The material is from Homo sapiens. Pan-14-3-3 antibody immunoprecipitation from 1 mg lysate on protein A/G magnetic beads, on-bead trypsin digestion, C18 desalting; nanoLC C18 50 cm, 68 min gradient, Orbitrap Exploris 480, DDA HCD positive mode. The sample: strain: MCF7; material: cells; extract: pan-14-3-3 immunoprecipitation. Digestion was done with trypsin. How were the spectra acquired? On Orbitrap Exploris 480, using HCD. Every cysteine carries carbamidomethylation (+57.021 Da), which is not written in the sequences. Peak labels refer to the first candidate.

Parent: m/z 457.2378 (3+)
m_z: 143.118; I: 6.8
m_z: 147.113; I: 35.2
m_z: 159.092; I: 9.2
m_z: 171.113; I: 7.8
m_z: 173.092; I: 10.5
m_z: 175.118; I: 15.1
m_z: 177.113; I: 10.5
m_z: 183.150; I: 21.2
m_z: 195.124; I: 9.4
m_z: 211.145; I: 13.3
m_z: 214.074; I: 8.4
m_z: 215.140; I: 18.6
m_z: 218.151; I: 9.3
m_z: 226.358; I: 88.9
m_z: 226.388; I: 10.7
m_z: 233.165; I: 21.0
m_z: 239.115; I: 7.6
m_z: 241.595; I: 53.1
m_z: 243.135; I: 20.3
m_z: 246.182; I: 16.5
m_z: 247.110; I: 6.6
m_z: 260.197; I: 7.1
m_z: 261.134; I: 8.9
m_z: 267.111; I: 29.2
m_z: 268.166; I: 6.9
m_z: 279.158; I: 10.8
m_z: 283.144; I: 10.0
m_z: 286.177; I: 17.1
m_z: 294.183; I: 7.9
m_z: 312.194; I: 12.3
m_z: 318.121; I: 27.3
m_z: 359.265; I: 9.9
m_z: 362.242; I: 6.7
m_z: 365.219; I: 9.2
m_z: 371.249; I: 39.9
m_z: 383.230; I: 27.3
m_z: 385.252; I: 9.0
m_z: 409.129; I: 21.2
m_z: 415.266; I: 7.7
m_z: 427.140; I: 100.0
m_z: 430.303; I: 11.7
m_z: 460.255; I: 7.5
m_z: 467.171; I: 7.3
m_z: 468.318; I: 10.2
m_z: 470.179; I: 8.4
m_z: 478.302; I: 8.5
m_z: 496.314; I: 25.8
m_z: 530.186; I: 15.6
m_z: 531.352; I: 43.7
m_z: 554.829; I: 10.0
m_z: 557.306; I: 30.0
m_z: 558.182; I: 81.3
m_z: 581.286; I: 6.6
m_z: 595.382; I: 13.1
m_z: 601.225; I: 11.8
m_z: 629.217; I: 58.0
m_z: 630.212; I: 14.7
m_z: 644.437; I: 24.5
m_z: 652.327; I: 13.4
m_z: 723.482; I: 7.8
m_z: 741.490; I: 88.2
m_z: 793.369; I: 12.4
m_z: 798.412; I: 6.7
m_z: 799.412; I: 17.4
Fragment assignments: 427.140 [b(3)], 741.490 [y(7)], 558.182 [b(4)], 629.217 [b(5)], 531.352 [y(5)], 371.249 [y(7)++], 147.113 [y(1)], 267.111 [b(2)], 383.230 [int APLT], 496.314 [int PLTAL], 644.437 [y(6)], 183.150 [int PL-CO], 409.129 [b(3)-H2O], 215.140 [int LT], 286.177 [int LTA], 246.182 [y(2)], 530.186 [a(4)], 211.145 [int PL], 595.382 [int PLTALV], 312.194 [int PLT], 601.225 [a(5)], 430.303 [y(4)], 173.092 [int TA], 359.265 [y(3)], 214.074 [b(3)++], 294.183 [int PLT-H2O], 723.482 [y(7)-H2O], 239.115 [a(2)], 268.166 [int LTA-H2O], 362.242 [y(7)-H2O++]
Peptide: HECMAPLTALVK
Match confidence: confident, 99%
Competing matches: none
PTMs: only the fixed ones | Intensity explained: 61% | Protein's organism: Homo sapiens | Precursor neutral mass: 1368.692 Da